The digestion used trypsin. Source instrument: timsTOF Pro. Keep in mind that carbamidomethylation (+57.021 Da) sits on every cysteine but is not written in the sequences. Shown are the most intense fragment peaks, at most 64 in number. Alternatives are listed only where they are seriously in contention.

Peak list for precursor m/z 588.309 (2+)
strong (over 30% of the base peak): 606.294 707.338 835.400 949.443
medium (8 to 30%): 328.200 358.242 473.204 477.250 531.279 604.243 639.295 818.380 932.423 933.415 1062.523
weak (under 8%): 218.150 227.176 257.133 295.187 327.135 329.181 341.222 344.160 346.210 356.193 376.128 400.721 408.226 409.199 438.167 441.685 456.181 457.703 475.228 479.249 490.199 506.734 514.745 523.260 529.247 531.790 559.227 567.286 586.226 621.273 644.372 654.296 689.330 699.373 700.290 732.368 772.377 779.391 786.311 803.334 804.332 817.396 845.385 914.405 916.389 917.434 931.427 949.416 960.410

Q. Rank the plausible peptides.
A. IINQTEMQAK [high]

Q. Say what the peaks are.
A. 218.150 is y2, 227.176 is b2, 328.200 is y3-H2O, 329.181 is y3-NH3, 341.222 is b3, 344.160 is int NQT, 346.210 is y3, 356.193 is int INQ, 409.199 is y7-H2O 2+, 473.204 is int NQTE, 475.228 is y8 2+, 477.250 is y4, 490.199 is int QTEM, 606.294 is y5, 689.330 is y6-H2O, 699.373 is b6, 707.338 is y6, 817.396 is y7-H2O, 818.380 is y7-NH3, 835.400 is y7, 931.427 is y8-H2O, 932.423 is y8-NH3, 949.443 is y8, 1062.523 is y9

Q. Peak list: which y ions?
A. y2, y3, y4, y5, y6, y7, y8 and y9.

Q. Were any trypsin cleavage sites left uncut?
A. Missed sites: 0.

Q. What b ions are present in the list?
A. b2, b3 and b6.